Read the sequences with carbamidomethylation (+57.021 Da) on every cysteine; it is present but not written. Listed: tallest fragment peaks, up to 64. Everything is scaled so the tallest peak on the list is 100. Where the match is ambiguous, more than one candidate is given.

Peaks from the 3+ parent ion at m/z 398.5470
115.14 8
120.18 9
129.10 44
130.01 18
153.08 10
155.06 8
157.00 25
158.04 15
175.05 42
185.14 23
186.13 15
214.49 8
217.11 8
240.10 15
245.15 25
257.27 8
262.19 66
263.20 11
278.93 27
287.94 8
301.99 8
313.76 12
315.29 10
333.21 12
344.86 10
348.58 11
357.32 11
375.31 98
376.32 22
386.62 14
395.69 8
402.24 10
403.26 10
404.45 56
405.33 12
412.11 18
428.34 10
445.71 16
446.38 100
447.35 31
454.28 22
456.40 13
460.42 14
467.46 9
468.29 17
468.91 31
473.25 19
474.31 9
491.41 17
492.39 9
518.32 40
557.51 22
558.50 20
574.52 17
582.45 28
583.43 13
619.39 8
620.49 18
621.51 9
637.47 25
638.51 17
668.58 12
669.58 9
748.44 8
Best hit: KGFASEQAISR
P(correct): 99%
Also possible: none in contention
Elemental formula: C51H84N16O17; Calculated monoisotopic mass: 1192.6200 Da; Precursor mass error: -0.7 ppm; Intensity explained: 45%; Backbone bonds with an ion: 8 of 10; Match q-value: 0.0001; Observed mass: 1192.619 Da; Stretches of unproven order: K1-F3
Fragment matches:
120.18,F immonium
175.05,y1
262.19,y2
287.94,y5^2
301.99,b6-18^2
315.29,b3-18
333.21,b3
357.32,y3-18
375.31,y3
376.32,y3 M+1
395.69,y7^2
404.45,b4
405.33,b4 M+1
428.34,y4-18
446.38,y4
447.35,y4 M+1
491.41,b5
574.52,y5
620.49,b6
621.51,b6 M+1
748.44,b7

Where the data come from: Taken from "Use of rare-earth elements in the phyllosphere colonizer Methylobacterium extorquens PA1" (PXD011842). Species sampled: Methylorubrum extorquens PA1. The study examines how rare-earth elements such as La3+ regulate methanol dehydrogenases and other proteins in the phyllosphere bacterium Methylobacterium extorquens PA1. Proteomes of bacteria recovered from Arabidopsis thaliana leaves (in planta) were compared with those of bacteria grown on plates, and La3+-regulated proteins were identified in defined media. Sample details: strain: PA1; material: bacterial cells. Cleavage enzyme: trypsin. MS2 spectra: HCD, acquired on Orbitrap Fusion. Fragment m/z values are accurate only to about 0.5.